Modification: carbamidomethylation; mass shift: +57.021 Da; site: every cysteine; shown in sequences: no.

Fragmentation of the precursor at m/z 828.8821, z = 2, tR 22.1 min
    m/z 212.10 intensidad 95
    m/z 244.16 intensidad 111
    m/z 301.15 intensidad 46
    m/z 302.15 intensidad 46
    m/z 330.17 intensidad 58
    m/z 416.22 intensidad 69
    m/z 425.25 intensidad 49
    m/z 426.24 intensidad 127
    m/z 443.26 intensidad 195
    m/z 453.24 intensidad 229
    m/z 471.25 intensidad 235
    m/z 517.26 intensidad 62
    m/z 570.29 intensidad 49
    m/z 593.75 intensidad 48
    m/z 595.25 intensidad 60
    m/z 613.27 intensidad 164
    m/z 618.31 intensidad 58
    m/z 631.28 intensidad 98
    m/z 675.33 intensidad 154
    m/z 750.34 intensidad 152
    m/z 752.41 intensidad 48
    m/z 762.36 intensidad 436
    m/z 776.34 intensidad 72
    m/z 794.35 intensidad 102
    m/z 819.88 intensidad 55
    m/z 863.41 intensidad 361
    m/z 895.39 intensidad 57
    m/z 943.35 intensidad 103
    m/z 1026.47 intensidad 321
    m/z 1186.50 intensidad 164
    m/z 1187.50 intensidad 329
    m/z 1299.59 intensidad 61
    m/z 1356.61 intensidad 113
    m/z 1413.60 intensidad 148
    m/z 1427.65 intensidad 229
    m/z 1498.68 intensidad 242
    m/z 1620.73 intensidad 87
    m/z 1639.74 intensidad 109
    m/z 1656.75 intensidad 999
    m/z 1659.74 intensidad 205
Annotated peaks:
  244.16 y2
  416.22 y4
  517.26 y5
  618.31 y6
  675.33 y7
  762.36 y8
  863.41 y9
  1026.47 y10
  1186.50 y11
  593.75 y11++
  1299.59 y12
  1356.61 y13
  1427.65 y14
  1498.68 y15
  301.15 b4
  471.25 b6
  631.28 b7
  794.35 b8
  895.39 b9
  1413.60 b15
  212.10 b3-H2O
  453.24 b6-H2O
  613.27 b7-H2O
  776.34 b8-H2O
  443.26 a6
  819.88 precursor-H2O++
  1656.75 precursor
Call: GTAAGLCYTSGTTGDPK
ID confidence: 0.99
Modified residues: only the fixed ones; Error: +2.1 ppm; Backbone bonds with an ion: 13 of 16; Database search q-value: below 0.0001; From protein: 3-methylmercaptopropionyl-CoA ligase (CCNA_00970, A0A0H3C895); Residues: 185-201; Species: Caulobacter vibrioides; Precursor neutral mass: 1655.750 Da; Termini: one end was not made by the enzyme

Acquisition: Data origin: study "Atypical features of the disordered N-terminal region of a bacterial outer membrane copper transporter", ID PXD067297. The sample under study is from Caulobacter vibrioides NA1000. Sample conditions: strain: NA1000; medium: PYE. The digestion used trypsin. Analysis was carried out on timsTOF Pro.